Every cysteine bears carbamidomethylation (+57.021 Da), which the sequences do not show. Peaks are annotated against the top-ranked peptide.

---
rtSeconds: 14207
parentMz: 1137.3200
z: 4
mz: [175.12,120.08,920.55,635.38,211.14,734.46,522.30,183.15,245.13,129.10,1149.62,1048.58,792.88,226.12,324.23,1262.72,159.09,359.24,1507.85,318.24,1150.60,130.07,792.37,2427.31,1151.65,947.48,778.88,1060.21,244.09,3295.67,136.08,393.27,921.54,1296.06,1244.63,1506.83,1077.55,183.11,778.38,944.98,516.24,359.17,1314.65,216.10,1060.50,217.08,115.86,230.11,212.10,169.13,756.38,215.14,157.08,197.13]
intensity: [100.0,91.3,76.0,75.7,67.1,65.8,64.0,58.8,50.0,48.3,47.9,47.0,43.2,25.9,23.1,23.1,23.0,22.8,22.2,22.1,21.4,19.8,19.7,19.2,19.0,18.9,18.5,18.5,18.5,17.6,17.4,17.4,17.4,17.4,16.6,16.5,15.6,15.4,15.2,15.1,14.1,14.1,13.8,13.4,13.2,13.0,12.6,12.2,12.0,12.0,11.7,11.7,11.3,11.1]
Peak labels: 175.12 -> y(1) +R, 359.24 -> y(3) +AI, 522.30 -> y(4) +Y, 635.38 -> y(5) +I, 734.46 -> y(6) +V, 920.55 -> y(7) +W, 1048.58 -> y(8) +Q, 1149.62 -> y(9) +T, 1262.72 -> y(10) +L, 1506.83 -> y(12) +PF, 792.88 -> b(14)++, 226.12 -> b(2)-NH3, 183.15 -> internal-IP-CO, 197.13 -> internal-LT-H2O, 211.14 -> internal-IP, 212.10 -> internal-NP, 215.14 -> internal-LT, 216.10 -> internal-QD-CO, 230.11 -> internal-TQ, 244.09 -> internal-QD, 245.13 -> internal-PF, 324.23 -> internal-IPL, 359.17 -> internal-NPF, 120.08 -> imm. F, 136.08 -> imm. Y, 159.09 -> imm. W
Hits:
  NKDNQDKVN[Deamidated]ELDGIPLILDNCNISDSNPFLTQWVIYAIR: less likely, 30%
  NKDN[Deamidated]QDKVNELDGIPLILDNCNISDSNPFLTQWVIYAIR: less likely, 25%
  NKDNQ[Deamidated]DKVNELDGIPLILDNCNISDSNPFLTQWVIYAIR: less likely, 15%
  N[Deamidated]KDNQDKVNELDGIPLILDNCNISDSNPFLTQWVIYAIR: less likely, 10%
Localization is not certain.
Observed mass: 4545.251 Da

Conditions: Species of origin: Homo sapiens. Recorded for this sample: material: peripheral blood mononuclear cells; treatment: inflammatory stimulation plus dexamethasone; extract: cytoplasmic proteins. The proteins had been digested by trypsin. The peptide ions were fragmented by HCD.